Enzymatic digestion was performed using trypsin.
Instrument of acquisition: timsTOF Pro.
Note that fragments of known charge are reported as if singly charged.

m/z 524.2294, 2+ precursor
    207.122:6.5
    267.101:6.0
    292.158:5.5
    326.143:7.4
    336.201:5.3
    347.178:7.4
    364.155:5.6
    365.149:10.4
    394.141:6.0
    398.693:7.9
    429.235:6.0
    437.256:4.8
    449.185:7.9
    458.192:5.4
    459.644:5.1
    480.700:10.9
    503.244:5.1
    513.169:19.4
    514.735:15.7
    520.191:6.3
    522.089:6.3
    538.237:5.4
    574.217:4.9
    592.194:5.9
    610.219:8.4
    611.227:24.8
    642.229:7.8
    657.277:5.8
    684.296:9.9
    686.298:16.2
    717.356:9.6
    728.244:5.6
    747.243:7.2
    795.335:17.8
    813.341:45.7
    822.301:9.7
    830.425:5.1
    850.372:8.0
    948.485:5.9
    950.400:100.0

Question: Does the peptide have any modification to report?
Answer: Negative.

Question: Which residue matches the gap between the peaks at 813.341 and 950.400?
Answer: The step is 137.059; histidine (H) has residue mass 137.059 and matches it.

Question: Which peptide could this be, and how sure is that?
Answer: PHEMDFSGK
Estimated probability: 0.95

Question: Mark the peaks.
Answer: {"684.296": "y6", "813.341": "y7", "950.400": "y8", "364.155": "b3", "610.219": "b5", "795.335": "y7-18", "207.122": "a2", "394.141": "int(MDF)", "513.169": "int(HEMD)"}

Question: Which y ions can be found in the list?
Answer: y6, y7 and y8.

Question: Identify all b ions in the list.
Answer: b3 and b5.

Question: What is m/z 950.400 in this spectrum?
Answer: The signal at m/z 950.400 corresponds to y8, namely the last 8 residues (HEMDFSGK), charge 1+.

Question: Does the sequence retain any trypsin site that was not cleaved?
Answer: The peptide contains none.